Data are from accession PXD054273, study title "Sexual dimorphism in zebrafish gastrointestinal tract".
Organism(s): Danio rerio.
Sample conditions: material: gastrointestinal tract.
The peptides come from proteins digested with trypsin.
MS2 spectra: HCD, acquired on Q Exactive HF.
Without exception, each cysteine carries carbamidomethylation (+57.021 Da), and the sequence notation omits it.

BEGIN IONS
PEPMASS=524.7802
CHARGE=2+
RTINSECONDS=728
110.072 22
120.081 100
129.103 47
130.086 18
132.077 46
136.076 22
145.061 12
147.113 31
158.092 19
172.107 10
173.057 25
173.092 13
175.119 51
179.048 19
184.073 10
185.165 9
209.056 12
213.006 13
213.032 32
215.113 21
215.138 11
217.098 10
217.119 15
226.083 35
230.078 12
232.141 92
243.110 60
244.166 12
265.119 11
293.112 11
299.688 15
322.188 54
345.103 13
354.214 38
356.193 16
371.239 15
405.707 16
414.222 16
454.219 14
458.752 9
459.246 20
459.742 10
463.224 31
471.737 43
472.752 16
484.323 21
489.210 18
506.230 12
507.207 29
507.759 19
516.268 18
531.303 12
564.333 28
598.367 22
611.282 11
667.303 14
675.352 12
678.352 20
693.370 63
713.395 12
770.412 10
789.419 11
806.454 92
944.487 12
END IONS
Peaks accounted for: immonium F at 120.081; y1-H2O at 129.103; y1-NH3 at 130.086; y1 at 147.113; a2 at 215.113; b2-NH3 at 226.083; b2 at 243.110; b3 at 356.193; y7-H2O^2+ at 458.752; y7-NH3^2+ at 459.246; precursor-NH3^2+ at 516.268; y4 at 564.333; y5 at 693.370; y6 at 806.454
First choice: NQLENFRK (confident, 98%)
Chemical formula: C45H73N15O14
Precursor error: -0.3 ppm
Explained intensity: 36%
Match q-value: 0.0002
Observed mass: 1047.546 Da